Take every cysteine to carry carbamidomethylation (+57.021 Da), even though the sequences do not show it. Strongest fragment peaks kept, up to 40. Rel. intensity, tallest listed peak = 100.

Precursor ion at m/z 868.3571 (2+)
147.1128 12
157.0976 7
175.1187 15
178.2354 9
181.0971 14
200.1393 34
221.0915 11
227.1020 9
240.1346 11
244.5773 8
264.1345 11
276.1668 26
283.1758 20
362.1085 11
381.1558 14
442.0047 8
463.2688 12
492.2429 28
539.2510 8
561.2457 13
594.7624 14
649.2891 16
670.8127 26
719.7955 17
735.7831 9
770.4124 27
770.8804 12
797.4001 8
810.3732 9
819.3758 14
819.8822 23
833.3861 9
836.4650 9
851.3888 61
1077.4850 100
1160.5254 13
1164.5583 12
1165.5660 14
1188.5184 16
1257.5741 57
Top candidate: AKT[Phospho]PT[Phospho]PEPFDSETR
Posterior probability: 99%
Mods: phosphorylation on T3 and phosphorylation on T5 | Theoretical neutral mass: 1734.6903 Da | Intensity explained: 57% | Cleavages seen: 7 of 13 | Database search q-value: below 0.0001 | Protein match: Nuclear receptor-binding protein 2 (Nrbp2, Q91V36) | Organism: Mus musculus | Precursor neutral mass: 1734.700 Da | Residues whose order the peaks leave open: A1-K2, P4-T5, P6-E7, P8-D10, S11-E12
Ion assignments:
175.1187: y1+
200.1393: b2+
227.1020: int PE
276.1668: y2+
283.1758: b3-H3PO4+
381.1558: b3+
492.2429: y4+
539.2510: y9++
561.2457: b5-H3PO4+
719.7955: y12-H3PO4++
833.3861: y7-H2O+
851.3888: y7+
1077.4850: y9+
1160.5254: y10-H3PO4+
1257.5741: y11-H3PO4+

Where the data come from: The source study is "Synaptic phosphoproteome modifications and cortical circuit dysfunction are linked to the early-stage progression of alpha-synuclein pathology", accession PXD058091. The specimen is from Mus musculus. Sample conditions: strain: C57; material: sensorimotor cortex homogenate; treatment: monomeric alpha-synuclein (control); time: 3 months post-injection; extract: phosphopeptide enrichment (PolyMAC). The digestion used trypsin. Peptides were fragmented with HCD and the spectra were recorded on Orbitrap Fusion Lumos.